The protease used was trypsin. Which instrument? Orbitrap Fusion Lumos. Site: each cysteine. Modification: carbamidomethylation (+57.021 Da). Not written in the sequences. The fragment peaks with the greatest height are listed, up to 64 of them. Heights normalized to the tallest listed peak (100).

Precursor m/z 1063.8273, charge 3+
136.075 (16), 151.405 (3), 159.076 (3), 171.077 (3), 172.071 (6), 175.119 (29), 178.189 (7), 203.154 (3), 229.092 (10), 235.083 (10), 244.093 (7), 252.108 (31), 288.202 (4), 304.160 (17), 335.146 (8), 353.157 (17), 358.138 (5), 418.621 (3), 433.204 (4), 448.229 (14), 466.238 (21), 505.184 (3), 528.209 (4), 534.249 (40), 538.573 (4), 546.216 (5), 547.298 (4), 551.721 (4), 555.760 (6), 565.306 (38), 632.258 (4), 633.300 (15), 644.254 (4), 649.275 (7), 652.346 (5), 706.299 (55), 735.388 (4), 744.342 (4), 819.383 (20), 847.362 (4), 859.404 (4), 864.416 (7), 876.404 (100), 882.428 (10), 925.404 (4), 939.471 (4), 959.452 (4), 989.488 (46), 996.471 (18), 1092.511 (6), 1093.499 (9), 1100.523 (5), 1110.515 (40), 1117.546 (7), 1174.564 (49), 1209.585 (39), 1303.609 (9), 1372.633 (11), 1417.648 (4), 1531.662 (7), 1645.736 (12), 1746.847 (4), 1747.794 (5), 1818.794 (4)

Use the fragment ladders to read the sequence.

The neutral mass of the precursor (m/z 1063.8273, 3+) is 3188.460 Da.

y series (read from the C-terminus; start 19.018, water plus a proton):
y1 175.119: +156.101 = R
y2 304.160: +129.041 = E
y3 433.204: +129.044 = E
y4 534.249: +101.045 = T
y5 649.275: +115.026 = D
y6 706.299: +57.024 = G
y7 819.383: +113.084 = L/I
y8 876.404: +57.021 = G
y9 989.488: +113.084 = L/I
y10 1117.546: +128.058 = Q
y11 1174.564: +57.018 = G
y12 1303.609: +129.045 = E
y13 1417.648: +114.039 = N
y? 1645.736: +228.088 = tentatively M + P, or N + N, order unknown
Final y -> MH+: 1543.73 = an unresolved gap

b series, read from the N-terminus, starting from a proton (1.007):
b2 252.108: +251.101 = tentatively H + N, order unknown
b3 353.157: +101.049 = T
b4 466.238: +113.081 = L/I
b5 565.306: +99.068 = V
b6 652.346: +87.040 = S
b8 882.428: +230.082 = tentatively E + T, order unknown
b? 996.471: +114.043 = a gap consistent with N, or G + G
b? 1110.515: +114.044 = N
b? 1209.585: +99.070 = V
b? 1372.633: +163.048 = Y

Given the precursor mass, the b ion at 1372.633 and the y ion at 1645.736 break bonds that are 172.11 apart: an unresolved gap

That gives [251.101 Da]TLVS[230.082 Da][114.043 Da]NVY[172.11 Da][228.088 Da]NEGQLGLGDTEER; these steps do not settle the rest. I and L are not distinguished.

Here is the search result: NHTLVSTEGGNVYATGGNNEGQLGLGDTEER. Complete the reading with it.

251.101: NH, 251.102 by calculation
230.082: TE, 230.090 by calculation
114.043: GG, 114.043 by calculation
172.11: AT, 172.085 by calculation
228.088: GGN, 228.086 by calculation
Calculated mass 3188.461 Da; observed 3188.460 Da.

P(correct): 99%
Peak labels: imm(Y) = 136.075, TG internal = 159.076, GN internal = 172.071, y1 = 175.119, NN internal = 229.092, b2-NH3 = 235.083, NE internal = 244.093, b2 = 252.108, y2 = 304.160, b3-H2O = 335.146, b3 = 353.157, y3 = 433.204, b4-H2O = 448.229, b4 = 466.238, y4 = 534.249, b5-H2O = 547.298, b11++ = 555.760, b5 = 565.306, y5-NH3 = 632.258, y5 = 649.275, b6 = 652.346, y6 = 706.299, y7 = 819.383, b8-H2O = 864.416, y8 = 876.404, b8 = 882.428, y9 = 989.488, b10 = 996.471, b11-H2O = 1092.511, b11-NH3 = 1093.499, y10-NH3 = 1100.523, b11 = 1110.515, y10 = 1117.546, y11 = 1174.564, b12 = 1209.585, y12 = 1303.609, b13 = 1372.633, y13 = 1417.648, y16 = 1645.736